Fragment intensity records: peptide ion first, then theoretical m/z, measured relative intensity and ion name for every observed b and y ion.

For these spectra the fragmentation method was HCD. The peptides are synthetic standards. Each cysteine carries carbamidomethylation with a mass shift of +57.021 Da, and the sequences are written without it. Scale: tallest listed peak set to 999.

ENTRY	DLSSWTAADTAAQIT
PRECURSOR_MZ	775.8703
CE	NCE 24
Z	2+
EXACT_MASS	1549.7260
Ion m/z  RelativeIntensity  label
120.066  200  y1
229.118  360  b2
233.150  999  y2
316.150  190  b3
361.208  160  y3
403.182  110  b4
589.262  100  b5
690.309  210  b6
761.346  200  b7
832.384  180  b8
947.411  150  b9
962.479  150  y10
1048.458  160  b10
1119.495  160  b11
1190.532  180  b12
1318.591  460  b13
END

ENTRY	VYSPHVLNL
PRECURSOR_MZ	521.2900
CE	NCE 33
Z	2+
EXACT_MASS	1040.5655
Ion m/z  RelativeIntensity  label
132.102  410  y1
246.145  420  y2
263.139  999  b2
292.645  50  b5^2
342.179  40  b6^2
350.171  150  b3
359.229  50  y3
390.224  20  y7^2
447.224  20  b4
458.297  40  y4
584.283  789  b5
595.356  929  y5
683.351  290  b6
692.409  589  y6
779.441  689  y7
796.435  150  b7
910.478  120  b8
942.504  270  y8
END

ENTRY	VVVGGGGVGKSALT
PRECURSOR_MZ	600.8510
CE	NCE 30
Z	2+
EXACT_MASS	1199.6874
Ion m/z  RelativeIntensity  label
120.066  180  y1
199.144  999  b2
233.150  110  y2
298.213  110  b3
355.234  50  b4
412.255  20  b5
449.261  30  b11^2
469.277  10  b6
484.780  10  b12^2
501.783  140  y12^2
519.314  30  y5
526.298  60  b7
576.335  220  y6
625.367  40  b8
675.404  50  y7
682.388  10  b9
732.425  70  y8
789.446  90  y9
846.468  170  y10
897.515  30  b11
903.489  589  y11
968.552  160  b12
1002.558  410  y12
1081.636  30  b13
1101.626  20  y13
END

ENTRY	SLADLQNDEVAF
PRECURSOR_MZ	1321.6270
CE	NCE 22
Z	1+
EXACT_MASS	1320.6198
Ion m/z  RelativeIntensity  label
387.187  20  b4
500.271  50  b5
628.330  140  b6
694.304  60  y6
742.373  100  b7
822.363  140  y7
857.400  210  b8
935.447  60  y8
986.443  430  b9
1050.474  110  y9
1085.511  999  b10
1121.511  100  y10
1156.548  679  b11
END

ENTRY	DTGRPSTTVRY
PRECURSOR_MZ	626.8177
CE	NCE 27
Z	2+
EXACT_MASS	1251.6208
Ion m/z  RelativeIntensity  label
430.204  111  b4
536.281  111  b10^2
569.304  999  y10^2
823.431  222  y7
END

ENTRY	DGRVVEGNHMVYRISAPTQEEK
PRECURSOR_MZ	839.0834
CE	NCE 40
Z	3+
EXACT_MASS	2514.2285
Ion m/z  RelativeIntensity  label
147.113  659  y1
173.056  80  b2
276.155  250  y2
329.157  320  b3
405.198  60  y3
428.225  90  b4
482.733  669  b9^2
527.294  100  b5
533.257  60  y4
548.254  240  b10^2
597.788  360  b11^2
656.336  320  b6
679.320  110  b12^2
713.358  180  b7
731.357  200  y6
757.370  190  b13^2
827.401  999  b8
857.428  180  b15^2
892.947  210  b16^2
964.460  110  b9
991.997  60  b18^2
1056.026  100  b19^2
1095.500  70  b10
1120.547  80  b20^2
END

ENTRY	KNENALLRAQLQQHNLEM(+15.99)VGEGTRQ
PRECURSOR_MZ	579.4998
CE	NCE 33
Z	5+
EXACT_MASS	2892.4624
Ion m/z  RelativeIntensity  label
147.076  80  y1
202.616  10  y3^2
231.127  30  y4^2
243.145  20  b2
279.138  10  b5^2
303.178  50  y2
324.159  20  y6^2
335.680  10  b6^2
372.188  20  b3
373.693  20  y7^2
404.225  90  y3
447.211  10  y8^2
461.247  989  y4
470.272  10  b8^2
486.231  30  b4
505.791  10  b9^2
548.969  110  b14^3
557.268  70  b5
569.820  140  b10^2
586.983  919  b15^3
590.289  589  y5
624.678  619  b16^3
626.362  70  b11^2
647.311  899  y6
667.692  999  b17^3
670.352  10  b6
690.391  60  b12^2
716.704  490  b18^3
746.379  110  y7
754.421  60  b13^2
768.734  20  b20^3
822.950  50  b14^2
879.972  50  b15^2
936.514  20  b16^2
1001.035  10  b17^2
END